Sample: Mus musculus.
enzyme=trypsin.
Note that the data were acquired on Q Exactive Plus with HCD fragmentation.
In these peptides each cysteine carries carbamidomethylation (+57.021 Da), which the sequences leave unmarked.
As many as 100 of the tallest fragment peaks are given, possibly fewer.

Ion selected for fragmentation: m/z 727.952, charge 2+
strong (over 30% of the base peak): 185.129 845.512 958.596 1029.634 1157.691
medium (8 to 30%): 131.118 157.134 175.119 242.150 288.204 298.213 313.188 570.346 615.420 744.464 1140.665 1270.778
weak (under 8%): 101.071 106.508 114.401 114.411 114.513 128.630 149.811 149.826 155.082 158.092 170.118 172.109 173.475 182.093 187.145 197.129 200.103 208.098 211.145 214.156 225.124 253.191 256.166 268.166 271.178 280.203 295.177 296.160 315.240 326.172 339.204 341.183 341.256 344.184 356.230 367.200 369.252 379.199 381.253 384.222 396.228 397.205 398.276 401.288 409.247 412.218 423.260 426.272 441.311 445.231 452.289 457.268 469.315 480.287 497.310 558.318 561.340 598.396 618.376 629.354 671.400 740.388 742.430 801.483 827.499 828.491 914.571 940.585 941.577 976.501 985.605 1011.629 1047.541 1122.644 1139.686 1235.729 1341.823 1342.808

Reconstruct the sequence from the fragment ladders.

The 2+ precursor ion, m/z 727.952, has neutral mass 1453.889 Da.

y series, read from the C-terminus, starting from water plus a proton (19.018):
y1 175.119: +156.101 = R
y2 288.204: +113.085 = L/I
y3 401.288: +113.084 = L/I
y 615.420: +214.132 = a gap, perhaps L/I + T
y 744.464: +129.044 = E
y 845.512: +101.048 = T
y 958.596: +113.084 = L/I
y 1029.634: +71.038 = A
y 1157.691: +128.057 = Q
y 1270.778: +113.087 = L/I
y 1341.823: +71.045 = A
Step from the final y ion to the whole peptide (MH+): 113.07 = L/I

Start at 1.007 (a proton) and follow the b series from the N-terminus:
b2 185.129: +184.122 = a gap, perhaps A + L/I
b3 298.213: +113.084 = L/I
b4 426.272: +128.059 = Q
b5 497.310: +71.038 = A

Reading, N- to C-terminus: LALQALTE[214.132]LLR (unresolved stretches are given as masses). Each L may be isoleucine.

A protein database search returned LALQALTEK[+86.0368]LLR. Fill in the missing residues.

214.132: K[+86.0368], 214.132 by calculation
Its calculated mass is 1453.887 Da, and the precursor gives 1453.889.

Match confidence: 90%
Peak labels:
175.119	y1
288.204	y2
401.288	y3
615.420	y4
744.464	y5
845.512	y6
423.260	y6++
958.596	y7
1029.634	y8
1157.691	y9
1270.778	y10
1341.823	y11
185.129	b2
298.213	b3
426.272	b4
497.310	b5
158.092	y1-NH3
271.178	y2-NH3
598.396	y4-NH3
827.499	y6-H2O
828.491	y6-NH3
940.585	y7-H2O
941.577	y7-NH3
1011.629	y8-H2O
1139.686	y9-H2O
1140.665	y9-NH3
570.346	y9-H2O++
280.203	b3-H2O
409.247	b4-NH3
480.287	b5-NH3
157.134	a2
398.276	a4
469.315	a5
172.109	QA-CO internal
200.103	QA internal
214.156	LQ-CO internal
242.150	LQ internal
313.188	ALQ internal
326.172	EK[+86.0368]-H2O internal
344.184	EK[+86.0368] internal
384.222	ALQA internal
441.311	K[+86.0368]LL internal
445.231	TEK[+86.0368] internal
457.268	EK[+86.0368]L internal
558.318	LTEK[+86.0368] internal
101.071	immonium Q